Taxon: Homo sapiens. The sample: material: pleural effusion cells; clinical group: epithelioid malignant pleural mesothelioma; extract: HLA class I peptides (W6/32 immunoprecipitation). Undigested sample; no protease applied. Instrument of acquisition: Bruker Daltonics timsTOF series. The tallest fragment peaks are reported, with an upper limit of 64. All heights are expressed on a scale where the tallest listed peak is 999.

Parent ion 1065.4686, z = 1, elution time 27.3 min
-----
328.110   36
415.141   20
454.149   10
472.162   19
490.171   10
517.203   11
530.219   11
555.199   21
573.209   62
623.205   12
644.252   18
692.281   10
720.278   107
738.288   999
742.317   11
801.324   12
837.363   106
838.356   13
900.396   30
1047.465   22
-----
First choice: EVVPDDSGTF 0.90
Elemental formula: C46H68N10O19
Calculated mass: 1064.4662 Da
Explained intensity: 92%
Backbone bonds with an ion: 4 of 9
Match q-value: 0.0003
Protein: Ras GTPase-activating protein-binding protein 1 (G3BP1, Q13283)
Taxon: Homo sapiens
Measured neutral mass: 1064.461 Da
Peak labels: 738.288 -> y7, 837.363 -> y8, 742.317 -> b7, 900.396 -> b9, 720.278 -> y7-H2O, 1047.465 -> p-H2O, 328.110 -> internal PDD, 415.141 -> internal PDDS, 472.162 -> internal PDDSG, 573.209 -> internal PDDSGT, 838.356 -> y8 isotope